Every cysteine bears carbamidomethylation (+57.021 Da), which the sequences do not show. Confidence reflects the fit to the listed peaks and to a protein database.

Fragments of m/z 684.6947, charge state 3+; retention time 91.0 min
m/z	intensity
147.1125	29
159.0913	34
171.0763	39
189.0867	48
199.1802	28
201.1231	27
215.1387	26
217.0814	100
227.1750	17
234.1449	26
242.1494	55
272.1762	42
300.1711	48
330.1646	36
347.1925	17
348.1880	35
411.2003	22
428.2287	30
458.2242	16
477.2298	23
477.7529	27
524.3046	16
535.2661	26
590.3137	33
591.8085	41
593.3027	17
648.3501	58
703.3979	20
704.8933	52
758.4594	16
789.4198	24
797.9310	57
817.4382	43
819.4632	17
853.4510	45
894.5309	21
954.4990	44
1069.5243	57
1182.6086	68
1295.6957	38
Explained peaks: 147.1125 [y1] | 234.1449 [y2] | 348.1880 [y3] | 477.2298 [y4] | 590.3137 [y5] | 703.3979 [y6] | 817.4382 [y7] | 954.4990 [y8] | 477.7529 [y8(2+)] | 1069.5243 [y9] | 535.2661 [y9(2+)] | 1182.6086 [y10] | 591.8085 [y10(2+)] | 1295.6957 [y11] | 648.3501 [y11(2+)] | 704.8933 [y12(2+)] | 797.9310 [y13(2+)] | 217.0814 [b2] | 330.1646 [b3] | 458.2242 [b4] | 789.4198 [y13-NH3(2+)] | 853.4510 [b7-NH3] | 189.0867 [a2] | 199.1802 [internal-LI-CO] | 227.1750 [internal-LI] | 242.1494 [internal-LQ] | 272.1762 [internal-WL-CO] | 300.1711 [internal-WL] | 428.2287 [internal-LQW] | 159.0913 [imm(W)]
Suggested sequence: TDLQWLILDHNLLENSK
Certainty: 99%
PTMs: none
Formula: C92H146N24O29
Precursor error: -3.2 ppm
Taxon: Homo sapiens
Neutral mass: 2051.062 Da

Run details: The analysed material came from Homo sapiens. Sample details: material: lung tissue; clinical group: adjacent non-malignant lung tissue; method: nanoLC-MS/MS, Q Exactive Plus, data-dependent, label-free. Note that fragmentation was by HCD.